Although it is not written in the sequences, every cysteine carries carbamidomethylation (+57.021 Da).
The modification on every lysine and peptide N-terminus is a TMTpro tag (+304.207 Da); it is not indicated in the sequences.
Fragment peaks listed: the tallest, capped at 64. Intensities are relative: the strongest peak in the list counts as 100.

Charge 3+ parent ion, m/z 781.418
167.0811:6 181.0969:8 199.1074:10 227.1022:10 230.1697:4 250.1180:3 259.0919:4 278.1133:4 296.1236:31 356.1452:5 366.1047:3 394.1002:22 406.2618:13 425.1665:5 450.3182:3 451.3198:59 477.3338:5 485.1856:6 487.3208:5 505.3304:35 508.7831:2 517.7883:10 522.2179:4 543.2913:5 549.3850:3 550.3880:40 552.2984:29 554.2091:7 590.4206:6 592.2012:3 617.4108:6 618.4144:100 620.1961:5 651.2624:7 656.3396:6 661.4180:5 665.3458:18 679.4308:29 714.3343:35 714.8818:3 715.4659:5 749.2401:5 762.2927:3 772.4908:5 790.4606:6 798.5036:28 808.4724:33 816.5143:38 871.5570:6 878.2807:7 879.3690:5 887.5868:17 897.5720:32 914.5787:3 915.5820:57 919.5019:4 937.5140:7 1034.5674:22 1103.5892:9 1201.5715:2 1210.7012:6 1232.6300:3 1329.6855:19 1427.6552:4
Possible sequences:
- TVLPTVPES[+79.9663]PEEEVK: 99%
Mods: phosphorylation on S9
Formula: C89[13C]14H171N18[15N]4O36P
Theoretical neutral mass: 2341.2315 Da
Explained intensity: 86%
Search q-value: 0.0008
Protein: Zinc finger CCCH domain-containing protein 11A (ZC3H11A, O75152)
Protein positions: 100-114
Species: Homo sapiens
Neutral mass: 2341.232 Da
Explained peaks:
* 181.10 = internal PT-H2O
* 199.11 = internal PT
* 227.10 = internal PE
* 259.09 = internal EE
* 356.15 = internal PEE
* 394.10 = internal PES[+79.9663]
* 406.26 = b1+
* 451.32 = y1+
* 477.33 = a2+
* 485.19 = internal PEEE
* 487.32 = b2-H2O+
* 505.33 = b2+
* 508.78 = y6-H2O++
* 517.79 = y6++
* 550.39 = y2+
* 552.30 = y7-H3PO4++
* 590.42 = a3+
* 618.41 = b3+
* 620.20 = internal PES[+79.9663]PE
* 661.42 = y3-H2O+
* 665.35 = y9-H3PO4++
* 679.43 = y3+
* 714.33 = y9++
* 714.88 = y10-H3PO4++
* 715.47 = b4+
* 749.24 = internal PES[+79.9663]PEE
* 790.46 = y4-H2O+
* 798.50 = b5-H2O+
* 808.47 = y4+
* 816.51 = b5+
* 887.59 = a6+
* 897.57 = b6-H2O+
* 915.58 = b6+
* 919.50 = y5-H2O+
* 937.51 = y5+
* 1034.57 = y6+
* 1103.59 = y7-H3PO4+
* 1201.57 = y7+
* 1210.70 = b9-H3PO4+
* 1232.63 = y8-H3PO4+
* 1329.69 = y9-H3PO4+
* 1427.66 = y9+

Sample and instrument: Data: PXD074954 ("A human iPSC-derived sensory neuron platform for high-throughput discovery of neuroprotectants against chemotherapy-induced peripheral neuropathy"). The sample was taken from Homo sapiens. Experimental condition: run type: fraction series; extract: Fe-NTA phosphopeptide enrichment; fraction: 18. Digest: trypsin. Recorded with HCD fragmentation (instrument: Orbitrap Ascend).